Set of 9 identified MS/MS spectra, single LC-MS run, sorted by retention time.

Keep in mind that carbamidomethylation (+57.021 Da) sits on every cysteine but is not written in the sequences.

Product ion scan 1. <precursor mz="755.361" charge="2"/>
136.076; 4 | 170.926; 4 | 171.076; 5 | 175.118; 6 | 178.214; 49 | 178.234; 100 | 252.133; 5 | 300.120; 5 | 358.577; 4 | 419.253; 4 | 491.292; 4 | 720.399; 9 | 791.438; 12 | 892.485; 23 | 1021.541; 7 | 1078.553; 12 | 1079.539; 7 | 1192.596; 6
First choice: STENGETATQTSKR
Estimated confidence: 99%
Also possible: -
Molecular formula: C58H100N20O27; Residues whose order the peaks leave open: S1-E3, T9-Q10, T11-K13
Assigned peaks: 892.485: y8, 791.438: y7, 1078.553: y10, 720.399: y6, 1021.541: y9, 175.118: y1, 1192.596: y11, 171.076: b2-H2O, 300.120: b3-H2O, 491.292: y4

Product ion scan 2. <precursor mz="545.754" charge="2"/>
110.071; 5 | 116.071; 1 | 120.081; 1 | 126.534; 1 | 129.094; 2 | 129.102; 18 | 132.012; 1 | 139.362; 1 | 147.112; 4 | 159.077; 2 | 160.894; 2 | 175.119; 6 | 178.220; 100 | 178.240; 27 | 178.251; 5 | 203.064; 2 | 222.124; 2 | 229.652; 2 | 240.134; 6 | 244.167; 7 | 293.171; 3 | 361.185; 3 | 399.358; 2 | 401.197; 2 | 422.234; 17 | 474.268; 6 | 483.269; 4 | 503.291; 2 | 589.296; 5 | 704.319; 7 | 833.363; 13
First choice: EKEDDLADR
Estimated confidence: 99%
Also possible: -
Molecular formula: C43H71N13O20; Residues whose order the peaks leave open: E1-K2, A7-D8
Assigned peaks: 833.363: y7, 704.319: y6, 175.119: y1, 240.134: b2-H2O, 474.268: y4, 589.296: y5, 361.185: y3

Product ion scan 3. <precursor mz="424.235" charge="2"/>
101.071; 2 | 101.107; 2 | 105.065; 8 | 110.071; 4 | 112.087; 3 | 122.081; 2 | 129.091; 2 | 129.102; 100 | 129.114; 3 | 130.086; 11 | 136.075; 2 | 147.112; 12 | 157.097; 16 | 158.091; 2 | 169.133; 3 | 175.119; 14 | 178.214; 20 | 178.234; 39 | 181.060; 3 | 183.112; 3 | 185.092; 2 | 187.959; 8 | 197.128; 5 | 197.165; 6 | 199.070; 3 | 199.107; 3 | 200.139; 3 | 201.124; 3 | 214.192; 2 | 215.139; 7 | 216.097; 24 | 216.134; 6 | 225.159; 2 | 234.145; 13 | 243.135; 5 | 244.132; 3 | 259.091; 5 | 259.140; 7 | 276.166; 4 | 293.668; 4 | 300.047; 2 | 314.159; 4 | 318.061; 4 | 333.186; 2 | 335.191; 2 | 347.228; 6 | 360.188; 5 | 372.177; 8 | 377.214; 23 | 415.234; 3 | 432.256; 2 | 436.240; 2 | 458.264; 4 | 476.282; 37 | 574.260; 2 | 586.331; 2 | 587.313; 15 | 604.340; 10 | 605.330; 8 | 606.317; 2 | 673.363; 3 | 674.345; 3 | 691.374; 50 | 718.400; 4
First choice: GVSQVTTR
Estimated confidence: 99%
Also possible: -
Molecular formula: C34H62N12O13; Residues whose order the peaks leave open: G1-V2
Assigned peaks: 129.102: a2, 691.374: y6, 476.282: y4, 216.097: internal SQ, 377.214: y3, 157.097: b2, 587.313: y5-NH3, 175.119: y1, 604.340: y5, 259.140: y2-NH3, 216.134: a3, 360.188: y3-NH3, 276.166: y2, 293.668: y5-H2O++, 674.345: y6-NH3, 244.132: b3, 183.112: internal VT-H2O, 415.234: prec-H2O++, 201.124: internal VT, 112.087: imm(R-NH3), 129.114: imm(R), 158.091: y1-NH3, 586.331: y5-H2O, 101.071: imm(Q)

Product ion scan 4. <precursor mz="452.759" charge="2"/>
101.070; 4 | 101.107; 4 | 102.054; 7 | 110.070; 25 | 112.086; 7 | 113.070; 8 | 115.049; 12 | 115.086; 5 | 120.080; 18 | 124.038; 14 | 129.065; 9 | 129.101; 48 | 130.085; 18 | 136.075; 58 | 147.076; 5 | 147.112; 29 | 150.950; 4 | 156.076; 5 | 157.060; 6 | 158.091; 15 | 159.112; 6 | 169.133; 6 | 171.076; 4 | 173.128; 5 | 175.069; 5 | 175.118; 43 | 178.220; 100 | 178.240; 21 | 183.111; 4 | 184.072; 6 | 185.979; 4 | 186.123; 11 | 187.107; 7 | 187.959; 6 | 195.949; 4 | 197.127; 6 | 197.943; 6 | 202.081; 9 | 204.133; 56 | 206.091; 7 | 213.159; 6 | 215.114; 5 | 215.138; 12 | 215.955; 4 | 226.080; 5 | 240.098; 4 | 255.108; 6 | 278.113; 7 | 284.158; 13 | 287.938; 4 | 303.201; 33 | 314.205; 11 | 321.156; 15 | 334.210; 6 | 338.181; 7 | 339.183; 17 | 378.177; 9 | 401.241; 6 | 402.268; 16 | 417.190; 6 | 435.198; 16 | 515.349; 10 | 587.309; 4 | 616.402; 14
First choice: GGSSTLVVGK
Estimated confidence: 99%
Also possible: -
Molecular formula: C38H69N11O14; Residues whose order the peaks leave open: none
Assigned peaks: 204.133: y2, 129.101: y1-H2O, 303.201: y3, 147.112: y1, 130.085: y1-NH3, 402.268: y4, 616.402: y6, 115.049: b2, 186.123: y2-H2O, 314.205: internal TLV, 515.349: y5, 202.081: b3, 187.107: y2-NH3, 184.072: b3-H2O, 101.107: imm(K)

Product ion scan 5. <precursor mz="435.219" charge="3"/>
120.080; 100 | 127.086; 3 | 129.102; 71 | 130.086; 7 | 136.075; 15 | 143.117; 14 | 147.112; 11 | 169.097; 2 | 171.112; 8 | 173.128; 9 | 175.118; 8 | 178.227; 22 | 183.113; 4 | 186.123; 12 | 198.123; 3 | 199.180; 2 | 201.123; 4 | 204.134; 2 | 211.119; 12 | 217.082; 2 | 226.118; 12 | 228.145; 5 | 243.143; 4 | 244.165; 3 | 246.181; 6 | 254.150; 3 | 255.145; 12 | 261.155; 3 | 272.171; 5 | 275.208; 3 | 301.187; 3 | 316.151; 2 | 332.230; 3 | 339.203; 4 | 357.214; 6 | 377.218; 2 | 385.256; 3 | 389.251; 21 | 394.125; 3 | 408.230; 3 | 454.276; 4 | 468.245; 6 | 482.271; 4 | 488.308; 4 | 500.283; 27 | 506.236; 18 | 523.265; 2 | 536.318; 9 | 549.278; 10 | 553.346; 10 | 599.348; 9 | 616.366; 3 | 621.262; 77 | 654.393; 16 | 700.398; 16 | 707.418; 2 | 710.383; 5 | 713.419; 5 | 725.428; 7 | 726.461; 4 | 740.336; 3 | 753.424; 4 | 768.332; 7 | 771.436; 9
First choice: ARYDDFFGGKK
Estimated confidence: 99%
Also possible: -
Molecular formula: C60H86N16O17; Residues whose order the peaks leave open: A1-R2, Y3-D4
Assigned peaks: 120.080: imm(F), 621.262: b5, 129.102: y1-H2O, 389.251: y4, 506.236: b4, 136.075: imm(Y), 186.123: internal GK, 211.119: b2-NH3, 147.112: y1, 536.318: y5, 768.332: b6, 130.086: y1-NH3, 228.145: b2, 243.143: internal GGK, 740.336: a6, 275.208: y2, 332.230: y3, 394.125: internal YDD

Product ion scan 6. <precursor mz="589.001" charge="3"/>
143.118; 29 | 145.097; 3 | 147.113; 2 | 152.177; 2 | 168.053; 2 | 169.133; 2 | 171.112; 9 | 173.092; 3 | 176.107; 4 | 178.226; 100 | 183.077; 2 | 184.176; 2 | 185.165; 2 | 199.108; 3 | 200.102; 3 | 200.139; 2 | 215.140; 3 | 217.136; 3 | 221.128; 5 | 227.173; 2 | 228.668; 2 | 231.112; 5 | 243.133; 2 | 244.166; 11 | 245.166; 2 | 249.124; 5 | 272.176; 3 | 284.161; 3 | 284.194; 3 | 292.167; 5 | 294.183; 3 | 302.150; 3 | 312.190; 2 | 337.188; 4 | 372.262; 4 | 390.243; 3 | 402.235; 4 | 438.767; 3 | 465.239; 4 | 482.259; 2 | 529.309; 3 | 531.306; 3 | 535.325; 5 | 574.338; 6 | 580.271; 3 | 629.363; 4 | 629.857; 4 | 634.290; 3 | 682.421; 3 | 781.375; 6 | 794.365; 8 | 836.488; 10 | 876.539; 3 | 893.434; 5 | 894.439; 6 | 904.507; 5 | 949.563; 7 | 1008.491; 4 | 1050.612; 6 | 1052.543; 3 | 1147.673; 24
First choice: GLFTAQPTLSTLYKPK
Estimated confidence: 99%
Also possible: -
Molecular formula: C83H133N19O23; Residues whose order the peaks leave open: G1-L2, F3-Q6, S10-L12
Assigned peaks: 143.118: a2, 1147.673: y10, 244.166: y2, 836.488: y7, 171.112: b2, 949.563: y8, 1050.612: y9, 574.338: y10++, 535.325: y4, 629.363: y11-H2O++, 372.262: y3, 629.857: y11-NH3++, 294.183: internal PTL-H2O, 312.190: internal PTL, 147.113: y1

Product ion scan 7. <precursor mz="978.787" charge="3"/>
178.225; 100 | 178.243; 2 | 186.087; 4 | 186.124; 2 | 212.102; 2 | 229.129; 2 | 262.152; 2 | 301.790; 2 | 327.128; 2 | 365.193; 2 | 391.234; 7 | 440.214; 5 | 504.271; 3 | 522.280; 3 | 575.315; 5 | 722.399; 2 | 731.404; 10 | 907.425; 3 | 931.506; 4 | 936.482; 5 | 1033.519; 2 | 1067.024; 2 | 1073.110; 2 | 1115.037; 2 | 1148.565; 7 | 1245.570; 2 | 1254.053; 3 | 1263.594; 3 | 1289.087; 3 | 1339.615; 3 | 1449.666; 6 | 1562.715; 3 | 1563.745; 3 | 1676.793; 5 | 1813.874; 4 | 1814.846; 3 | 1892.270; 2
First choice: GAGATACTQGFVHNLGEDGCSIGVALESR
Estimated confidence: 90%
Also possible: -
Molecular formula: C120H192N38O44S2; Residues whose order the peaks leave open: G1-G3, A6-V12, N14-L15, G16-E17, G19-C20, S21-I22, G23-V24, L26-E27, S28-R29
Assigned peaks: 731.404: y7, 1148.565: y11, 1449.666: y14, 1676.793: y16, 575.315: y5, 931.506: y9, 186.087: b3, 1813.874: y17, 1263.594: y12, 1289.087: y24++, 504.271: y4, 907.425: y17++, 1339.615: y25++, 262.152: y2, 365.193: internal HNL, 1245.570: y12-H2O

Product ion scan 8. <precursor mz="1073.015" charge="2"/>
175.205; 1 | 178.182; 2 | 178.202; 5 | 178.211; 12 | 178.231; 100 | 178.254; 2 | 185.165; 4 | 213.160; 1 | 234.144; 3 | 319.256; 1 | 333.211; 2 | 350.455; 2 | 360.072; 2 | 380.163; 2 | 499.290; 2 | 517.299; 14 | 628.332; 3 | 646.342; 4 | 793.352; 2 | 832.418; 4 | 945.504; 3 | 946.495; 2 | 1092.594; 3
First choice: LVSGSDDFTMFLWEPSVSK
Estimated confidence: 90%
Also possible: -
Molecular formula: C98H145N21O31S; Residues whose order the peaks leave open: L1-V2, S3-F11, P15-S16, S18-K19
Assigned peaks: 517.299: y5, 185.165: a2, 832.418: y7, 646.342: y6, 945.504: y8, 628.332: y6-H2O, 234.144: y2, 499.290: y5-H2O, 380.163: internal FTM, 333.211: y3, 213.160: b2

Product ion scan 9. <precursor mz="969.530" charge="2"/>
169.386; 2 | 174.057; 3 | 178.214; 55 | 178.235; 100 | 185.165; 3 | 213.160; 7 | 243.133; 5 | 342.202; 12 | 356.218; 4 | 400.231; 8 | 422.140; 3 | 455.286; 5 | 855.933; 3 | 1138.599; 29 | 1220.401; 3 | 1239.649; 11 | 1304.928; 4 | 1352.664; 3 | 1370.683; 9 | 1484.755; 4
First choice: VIEILMTPWNIIDQPR
Estimated confidence: 90%
Also possible: -
Molecular formula: C89H144N22O24S; Residues whose order the peaks leave open: V1-I2, P8-D13, Q14-R16
Assigned peaks: 1138.599: y9, 342.202: b3, 1239.649: y10, 1370.683: y11, 400.231: y3, 213.160: b2, 455.286: b4, 356.218: internal IEI, 185.165: a2

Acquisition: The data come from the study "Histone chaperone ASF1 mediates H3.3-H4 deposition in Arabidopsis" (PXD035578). The biological source of the sample is Arabidopsis thaliana. The sample: strain: Col-0; method: IP-MS, 140 min gradient, Orbitrap. The enzyme used for digestion was trypsin. The experiment used HCD for fragmentation.